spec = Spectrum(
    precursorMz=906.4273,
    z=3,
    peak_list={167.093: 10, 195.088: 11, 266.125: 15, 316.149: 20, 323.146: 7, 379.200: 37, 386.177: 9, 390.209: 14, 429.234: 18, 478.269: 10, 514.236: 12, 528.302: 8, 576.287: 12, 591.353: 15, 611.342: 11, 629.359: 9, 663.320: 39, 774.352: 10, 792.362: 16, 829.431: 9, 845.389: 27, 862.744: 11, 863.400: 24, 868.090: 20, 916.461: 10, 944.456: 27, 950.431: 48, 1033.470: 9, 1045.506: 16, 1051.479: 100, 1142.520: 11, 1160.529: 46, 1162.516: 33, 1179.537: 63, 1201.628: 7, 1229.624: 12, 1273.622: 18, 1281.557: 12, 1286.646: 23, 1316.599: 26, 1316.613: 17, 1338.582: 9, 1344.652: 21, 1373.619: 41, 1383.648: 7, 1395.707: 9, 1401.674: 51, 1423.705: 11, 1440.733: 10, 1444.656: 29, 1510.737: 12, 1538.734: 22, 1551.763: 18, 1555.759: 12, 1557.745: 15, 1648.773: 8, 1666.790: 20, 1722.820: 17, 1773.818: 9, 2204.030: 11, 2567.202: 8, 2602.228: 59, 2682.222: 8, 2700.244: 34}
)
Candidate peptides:
- N[Deamidated]NRQPYAVSELAGHQTSAESWGTGR | toss-up
- NN[Deamidated]RQPYAVSELAGHQTSAESWGTGR | toss-up
Localization is not certain.
Organism: Cricetulus griseus | Observed mass: 2716.260 Da
Assigned peaks for the leading candidate: 1051.479 [y10], 1179.537 [y11], 2602.228 [y24], 1401.674 [b13], 950.431 [y9], 1160.529 [b10], 1373.619 [y13], 663.320 [y6], 1162.516 [y11-NH3], 1444.656 [y14], 944.456 [b8], 845.389 [b7], 1316.599 [y12], 863.400 [y8], 1538.734 [b14], 1344.652 [b12], 1666.790 [b15], 316.149 [int VSE], 429.234 [int VSEL], 1273.622 [b11], 792.362 [y7], 1557.745 [y15], 266.125 [int HQ], 390.209 [y4], 514.236 [b4], 576.287 [y5], 1510.737 [a14], 1142.520 [b10-H2O], 195.088 [int GH], 2204.030 [y21], 916.461 [a8], 167.093 [int GH-CO], 774.352 [b6], 1033.470 [y10-H2O], 386.177 [b3], 1773.818 [y17], 1648.773 [b15-H2O], 323.146 [int GHQ]

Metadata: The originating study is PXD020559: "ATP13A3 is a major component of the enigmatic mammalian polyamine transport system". Sample: Cricetulus griseus. Sample conditions: strain: CHO cells; material: cells; extract: membrane fraction. The sample was digested using trypsin. The spectra were recorded on Q Exactive HF. Charge deconvolution was applied to those fragments whose charge was readable.